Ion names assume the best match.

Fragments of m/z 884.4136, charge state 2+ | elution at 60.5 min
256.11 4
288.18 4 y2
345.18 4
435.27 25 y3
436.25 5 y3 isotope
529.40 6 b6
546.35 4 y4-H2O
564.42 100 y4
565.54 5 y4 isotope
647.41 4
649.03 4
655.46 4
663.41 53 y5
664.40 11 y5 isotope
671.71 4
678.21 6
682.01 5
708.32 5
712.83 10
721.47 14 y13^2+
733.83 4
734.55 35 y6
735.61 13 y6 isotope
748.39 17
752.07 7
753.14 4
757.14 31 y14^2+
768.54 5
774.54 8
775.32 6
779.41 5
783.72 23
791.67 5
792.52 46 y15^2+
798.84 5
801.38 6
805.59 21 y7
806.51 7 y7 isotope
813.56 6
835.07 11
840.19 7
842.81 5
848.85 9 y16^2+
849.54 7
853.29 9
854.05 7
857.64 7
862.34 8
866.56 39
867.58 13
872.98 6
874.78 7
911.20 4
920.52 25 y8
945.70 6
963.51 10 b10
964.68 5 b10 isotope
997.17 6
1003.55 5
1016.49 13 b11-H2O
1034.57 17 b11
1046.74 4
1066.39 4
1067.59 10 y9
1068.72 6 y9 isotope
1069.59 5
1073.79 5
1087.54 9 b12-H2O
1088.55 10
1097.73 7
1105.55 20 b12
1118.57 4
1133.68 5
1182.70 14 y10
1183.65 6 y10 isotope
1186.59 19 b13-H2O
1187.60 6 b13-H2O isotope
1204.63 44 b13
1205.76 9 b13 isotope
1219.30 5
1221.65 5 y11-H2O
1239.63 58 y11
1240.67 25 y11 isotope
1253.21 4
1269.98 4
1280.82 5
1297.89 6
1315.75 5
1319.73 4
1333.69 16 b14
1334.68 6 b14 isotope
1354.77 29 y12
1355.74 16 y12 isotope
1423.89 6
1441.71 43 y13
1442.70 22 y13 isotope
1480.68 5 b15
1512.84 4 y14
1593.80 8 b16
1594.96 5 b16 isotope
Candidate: ALAASDGDM[Oxidation]DAAVEFLR
Conf.: 0.99
Alternative assignments: -
PTMs: oxidation on M9; Formula: C74H118N20O28S; Monoisotopic mass: 1766.8145 Da; Mass error: -1.1 ppm; Intensity explained: 69%; Bonds covered: 16 of 16; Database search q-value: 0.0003; Neutral mass: 1766.813 Da; Order not fixed by the main ion series: none

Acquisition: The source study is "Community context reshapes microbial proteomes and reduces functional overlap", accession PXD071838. Seven gut bacterial species were grown in YCFA medium with wheat straw fiber or fructose as single cultures, pairwise cultures and four-member consortia to test how community partners reshape each species' proteome. Cell pellets and culture supernatants were profiled by GeLC-MS/MS or fractionated shotgun proteomics. The peptides come from proteins digested with trypsin. Peptide fragmentation: CID. Expect fragment mass errors of up to 0.5 m/z.